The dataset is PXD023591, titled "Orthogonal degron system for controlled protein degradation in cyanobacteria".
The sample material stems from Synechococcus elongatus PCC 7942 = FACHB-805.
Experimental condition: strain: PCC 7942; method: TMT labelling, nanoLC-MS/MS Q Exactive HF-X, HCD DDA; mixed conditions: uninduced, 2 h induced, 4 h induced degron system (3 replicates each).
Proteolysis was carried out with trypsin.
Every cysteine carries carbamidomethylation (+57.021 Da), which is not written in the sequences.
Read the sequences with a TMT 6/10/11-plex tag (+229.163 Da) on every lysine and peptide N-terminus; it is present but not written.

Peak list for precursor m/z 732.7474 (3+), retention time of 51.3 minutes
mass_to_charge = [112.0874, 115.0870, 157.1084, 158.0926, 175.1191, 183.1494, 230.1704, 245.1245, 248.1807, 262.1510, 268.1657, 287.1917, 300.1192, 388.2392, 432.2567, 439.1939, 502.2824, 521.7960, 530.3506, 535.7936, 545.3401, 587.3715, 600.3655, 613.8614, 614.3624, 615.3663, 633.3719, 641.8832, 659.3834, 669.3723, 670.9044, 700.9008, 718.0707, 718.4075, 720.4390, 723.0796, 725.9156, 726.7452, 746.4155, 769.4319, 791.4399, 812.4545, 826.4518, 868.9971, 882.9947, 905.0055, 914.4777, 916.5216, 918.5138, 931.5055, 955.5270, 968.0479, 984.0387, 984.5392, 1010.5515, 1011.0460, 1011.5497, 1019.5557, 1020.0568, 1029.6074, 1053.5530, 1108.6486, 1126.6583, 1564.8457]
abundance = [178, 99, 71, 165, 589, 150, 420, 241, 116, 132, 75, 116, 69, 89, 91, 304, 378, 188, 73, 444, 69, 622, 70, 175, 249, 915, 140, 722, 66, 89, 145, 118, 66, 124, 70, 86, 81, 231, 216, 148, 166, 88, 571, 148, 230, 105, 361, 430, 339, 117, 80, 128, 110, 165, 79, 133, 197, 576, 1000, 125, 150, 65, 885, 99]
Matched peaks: y1 175.1191, y2 262.1510, y4 432.2567, y5 545.3401, y6 659.3834, y7 746.4155, y9 916.5216, y10 1029.6074, y11 1126.6583, y12++ 641.8832, y15++ 791.4399, y18++ 905.0055, y19++ 955.5270, b1 287.1917, b2 388.2392, b4 502.2824, b5 615.3663, b8 914.4777, b9++ 535.7936, b12++ 669.3723, b13++ 725.9156, b14++ 769.4319, b15++ 826.4518, b16++ 882.9947, b17++ 918.5138, b18++ 968.0479, y1-H2O 157.1084, y1-NH3 158.0926, y2-NH3 245.1245, y11-H2O 1108.6486, y12-NH3++ 633.3719, y15-NH3 1564.8457, b9-NH3 1053.5530, a5 587.3715, prec-H2O+++ 726.7452, internal GLP 268.1657, internal PSD 300.1192, R-NH3 immonium 112.0874, cleaved tag 230.1704
Candidate: GTGGLPSDRPIGISNLAVSR
How sure: 99%
Mods: only the fixed ones
Theoretical neutral mass: 2195.2225 Da
Precursor error: -1.0 ppm
Bonds covered: 16 of 19
Source protein: Uncharacterized protein (Synpcc7942_1434, Q31NA5)
Position in protein: 96-115
Taxon: Synechococcus elongatus
Precursor neutral mass: 2195.220 Da
Residues the ladder does not order: P6-D8